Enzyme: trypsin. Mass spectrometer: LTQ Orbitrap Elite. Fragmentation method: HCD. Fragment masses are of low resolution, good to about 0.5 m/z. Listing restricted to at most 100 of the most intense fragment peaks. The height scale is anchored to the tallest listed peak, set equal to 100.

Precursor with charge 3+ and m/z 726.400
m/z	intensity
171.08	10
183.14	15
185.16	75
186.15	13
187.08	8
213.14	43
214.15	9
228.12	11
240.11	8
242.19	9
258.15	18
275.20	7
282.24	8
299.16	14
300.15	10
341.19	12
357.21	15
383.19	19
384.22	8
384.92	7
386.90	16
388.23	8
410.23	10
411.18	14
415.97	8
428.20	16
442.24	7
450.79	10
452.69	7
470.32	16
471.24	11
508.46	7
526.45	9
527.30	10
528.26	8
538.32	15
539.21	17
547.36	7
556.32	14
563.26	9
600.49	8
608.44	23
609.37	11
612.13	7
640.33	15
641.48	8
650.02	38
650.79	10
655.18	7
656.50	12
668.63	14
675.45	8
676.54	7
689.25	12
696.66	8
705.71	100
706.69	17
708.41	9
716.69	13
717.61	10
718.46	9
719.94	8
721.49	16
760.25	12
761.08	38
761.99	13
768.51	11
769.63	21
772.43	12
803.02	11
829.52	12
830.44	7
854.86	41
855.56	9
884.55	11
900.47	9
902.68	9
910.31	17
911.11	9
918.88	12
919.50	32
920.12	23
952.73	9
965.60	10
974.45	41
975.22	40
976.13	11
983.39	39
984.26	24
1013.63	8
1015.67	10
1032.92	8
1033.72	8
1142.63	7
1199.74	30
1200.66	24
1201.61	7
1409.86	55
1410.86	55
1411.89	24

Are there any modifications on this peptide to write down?
None.

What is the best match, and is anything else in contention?
IVQEGLQPLGEEYIGYLKK
Match probability: 99%

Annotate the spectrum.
{"185.16": "a2", "213.14": "b2", "275.20": "y2", "341.19": "b3", "384.92": "b7^2", "388.23": "y3", "470.32": "b4", "527.30": "b5", "600.49": "y10^2", "608.44": "y5", "609.37": "y5+i", "640.33": "b6", "641.48": "b6+i", "705.71": "y12^2", "719.94": "b13-H2O^2", "721.49": "y6", "768.51": "b7", "769.63": "y13^2", "854.86": "y15^2", "884.55": "y7", "983.39": "y17^2", "1013.63": "y8", "1032.92": "y18^2", "1142.63": "y9", "1199.74": "y10", "1200.66": "y10+i", "1409.86": "y12", "1410.86": "y12+i"}

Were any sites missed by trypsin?
Yes, 1: after K18.

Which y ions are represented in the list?
y2, y3, y5, y6, y7, y8, y9, y10, y12, y13, y15, y17 and y18.

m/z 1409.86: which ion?
You are looking at y12 at m/z 1409.86, which corresponds to the last 12 residues (PLGEEYIGYLKK), charge 1+.